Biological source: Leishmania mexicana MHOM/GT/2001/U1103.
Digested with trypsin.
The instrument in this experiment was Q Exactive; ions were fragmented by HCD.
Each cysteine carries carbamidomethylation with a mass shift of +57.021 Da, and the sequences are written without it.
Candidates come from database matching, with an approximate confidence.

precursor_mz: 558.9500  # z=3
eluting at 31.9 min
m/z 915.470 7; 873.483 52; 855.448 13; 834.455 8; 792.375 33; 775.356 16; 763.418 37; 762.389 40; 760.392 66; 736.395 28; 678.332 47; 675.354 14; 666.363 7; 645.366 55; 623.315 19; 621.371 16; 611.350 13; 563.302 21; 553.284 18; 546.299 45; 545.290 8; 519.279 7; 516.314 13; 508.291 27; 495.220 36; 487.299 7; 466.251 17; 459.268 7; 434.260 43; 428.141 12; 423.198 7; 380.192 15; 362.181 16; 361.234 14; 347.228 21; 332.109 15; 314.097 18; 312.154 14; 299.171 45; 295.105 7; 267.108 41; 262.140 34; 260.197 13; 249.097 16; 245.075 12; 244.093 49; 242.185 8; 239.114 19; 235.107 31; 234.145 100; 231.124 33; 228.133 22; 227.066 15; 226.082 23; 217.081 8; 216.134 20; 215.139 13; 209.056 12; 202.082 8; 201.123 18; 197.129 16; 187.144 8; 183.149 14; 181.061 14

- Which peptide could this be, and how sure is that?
  - LKHEIDFNDESISK: 99%

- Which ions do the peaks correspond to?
  234.145 → y2
347.228 → y3
434.260 → y4
563.302 → y5
678.332 → y6
792.375 → y7
242.185 → b2
508.291 → b4
621.371 → b5
736.395 → b6
216.134 → y2-H2O
545.290 → y5-H2O
361.234 → b3-H2O
314.097 → int. DES-H2O
332.109 → int. DES
362.181 → int. HEI-H2O
380.192 → int. HEI
495.220 → int. HEID

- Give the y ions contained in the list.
  y2, y3, y4, y5, y6 and y7.